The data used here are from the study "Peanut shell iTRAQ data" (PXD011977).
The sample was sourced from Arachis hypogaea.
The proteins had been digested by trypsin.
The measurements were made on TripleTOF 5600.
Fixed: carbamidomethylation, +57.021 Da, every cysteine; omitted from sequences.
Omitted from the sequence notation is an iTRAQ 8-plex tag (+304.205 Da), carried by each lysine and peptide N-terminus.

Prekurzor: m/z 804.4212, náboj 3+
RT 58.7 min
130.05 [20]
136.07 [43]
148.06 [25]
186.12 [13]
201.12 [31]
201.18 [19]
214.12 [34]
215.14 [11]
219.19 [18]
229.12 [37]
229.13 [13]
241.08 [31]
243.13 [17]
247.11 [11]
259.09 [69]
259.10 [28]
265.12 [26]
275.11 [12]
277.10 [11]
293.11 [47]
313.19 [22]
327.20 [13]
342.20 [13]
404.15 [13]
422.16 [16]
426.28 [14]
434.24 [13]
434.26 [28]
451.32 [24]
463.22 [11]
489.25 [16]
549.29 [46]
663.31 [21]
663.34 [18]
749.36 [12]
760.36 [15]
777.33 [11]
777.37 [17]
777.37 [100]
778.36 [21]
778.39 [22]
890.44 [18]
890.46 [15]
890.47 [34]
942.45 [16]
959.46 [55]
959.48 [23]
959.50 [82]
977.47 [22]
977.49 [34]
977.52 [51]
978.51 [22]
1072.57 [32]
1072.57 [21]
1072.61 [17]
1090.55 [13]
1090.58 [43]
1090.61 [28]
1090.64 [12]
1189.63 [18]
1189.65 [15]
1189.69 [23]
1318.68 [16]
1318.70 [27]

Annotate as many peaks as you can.
y1 +E = 148.06 | y2 +E = 277.10 | b1 +E = 434.26 | b2 +D = 549.29 | b3 +N = 663.31 | b4 +N = 777.37 | b5 +L = 890.46 | b6 +S = 977.49 | b7 +L = 1090.58 | b8 +V = 1189.63 | b9 +E = 1318.68 | y2-H2O = 259.09 | b6-H2O = 959.48 | b7-H2O = 1072.57 | int VNV = 313.19 | int LVE = 342.20 | int EYE = 422.16 | imm(Y) = 136.07

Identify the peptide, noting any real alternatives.
EDNNLSLVEYELVNVVEE, probability 99%